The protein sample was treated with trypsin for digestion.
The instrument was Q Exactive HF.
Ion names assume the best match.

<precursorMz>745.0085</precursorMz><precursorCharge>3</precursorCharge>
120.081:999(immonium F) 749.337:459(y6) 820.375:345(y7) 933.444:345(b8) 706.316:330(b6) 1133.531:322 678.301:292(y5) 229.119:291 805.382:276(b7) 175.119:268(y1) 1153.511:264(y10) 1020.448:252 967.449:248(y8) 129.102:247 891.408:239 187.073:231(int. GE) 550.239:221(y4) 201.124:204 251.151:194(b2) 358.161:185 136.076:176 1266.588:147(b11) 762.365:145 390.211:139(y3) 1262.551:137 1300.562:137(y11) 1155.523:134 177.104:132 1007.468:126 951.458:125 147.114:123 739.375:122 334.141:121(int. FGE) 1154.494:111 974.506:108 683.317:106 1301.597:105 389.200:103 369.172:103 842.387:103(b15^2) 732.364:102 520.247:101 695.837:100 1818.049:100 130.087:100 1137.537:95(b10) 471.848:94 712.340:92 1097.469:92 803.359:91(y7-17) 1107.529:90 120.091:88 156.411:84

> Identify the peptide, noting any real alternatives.
LHPDENVQFGEFAAQC(+57.02)SQR (99%)

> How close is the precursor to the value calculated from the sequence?
The computed m/z is 745.0079; the error is therefore +0.8 ppm.

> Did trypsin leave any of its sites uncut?
It has none.

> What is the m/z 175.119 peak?
That peak, m/z 175.119, is y1: the last residue (R), charge 1+.